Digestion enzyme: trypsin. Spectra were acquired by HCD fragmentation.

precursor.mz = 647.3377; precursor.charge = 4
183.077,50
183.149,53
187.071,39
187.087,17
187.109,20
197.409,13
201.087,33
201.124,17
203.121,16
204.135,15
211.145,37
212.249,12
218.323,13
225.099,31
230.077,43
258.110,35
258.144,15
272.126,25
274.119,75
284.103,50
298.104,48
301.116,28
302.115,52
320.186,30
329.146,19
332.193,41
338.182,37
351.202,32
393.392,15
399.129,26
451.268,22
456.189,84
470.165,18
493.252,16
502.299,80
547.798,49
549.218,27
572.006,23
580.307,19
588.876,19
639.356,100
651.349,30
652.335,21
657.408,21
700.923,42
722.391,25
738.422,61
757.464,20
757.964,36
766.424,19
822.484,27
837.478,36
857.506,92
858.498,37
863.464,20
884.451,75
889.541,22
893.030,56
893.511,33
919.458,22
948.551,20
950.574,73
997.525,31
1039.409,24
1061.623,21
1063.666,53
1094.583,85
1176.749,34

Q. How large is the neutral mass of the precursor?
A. 2585.322 Da, where the mass equals 4 times (m/z − 1.00728).

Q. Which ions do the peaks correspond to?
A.
ion	m/z
y3+	332.193
y5+	502.299
y6+	639.356
y6++	320.186
y7+	738.422
y9+	950.574
y10+	1063.666
y11+	1176.749
y11++	588.876
y12++	657.408
y13++	700.923
y14++	757.464
y16++	857.506
y16+++	572.006
y17++	893.030
b2+	201.087
y2-NH3+	258.144
b2-H2O+	183.077
b3-H2O+	298.104
internal DAA	258.110
internal AAE	272.126
internal NDA	301.116
internal DAAA	329.146
internal ISH	338.182
internal ISHL	451.268
y14++ M+1	757.964

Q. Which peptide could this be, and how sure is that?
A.
* EADWNDAAAEISHLILVVHGIGQK: high

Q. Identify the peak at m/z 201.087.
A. The peak at m/z 201.087 is b2+: the first 2 residues (EA), charge 1+.

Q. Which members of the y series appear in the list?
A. y3, y5, y6, y7, y9, y10, y11, y12, y13, y14, y16 and y17.

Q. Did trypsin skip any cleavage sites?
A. Missed cleavages: none.

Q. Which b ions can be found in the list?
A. b2.